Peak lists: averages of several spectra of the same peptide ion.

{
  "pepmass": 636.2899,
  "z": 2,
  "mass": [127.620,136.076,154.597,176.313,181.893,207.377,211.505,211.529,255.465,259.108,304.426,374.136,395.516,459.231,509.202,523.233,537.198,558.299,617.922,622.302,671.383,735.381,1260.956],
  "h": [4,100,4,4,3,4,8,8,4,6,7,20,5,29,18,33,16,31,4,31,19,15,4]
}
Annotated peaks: 523.233: y4, 622.302: y5, 735.381: y6, 259.108: b2, 374.136: b3, 537.198: b4, 459.231: y4-CH4SO, 558.299: y5-CH4SO, 671.383: y6-CH4SO, 509.202: a4, 136.076: imm. Y
Peptide matches:
1. Q(-17.03)FDYLVNSM(+15.99)R [high]
Modifications: cyclisation to pyroglutamate on Q1 and oxidation on M9
Elemental formula: C56H82N14O18S
Bonds covered: 5 of 9
Protein: RNA polymerase sigma factor RpoD (rpoD, P00579)
Residues: 265-274
Order taken from the database: Q1-F2, N7-R10

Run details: This sample is of Escherichia coli origin. Fragmentation by HCD.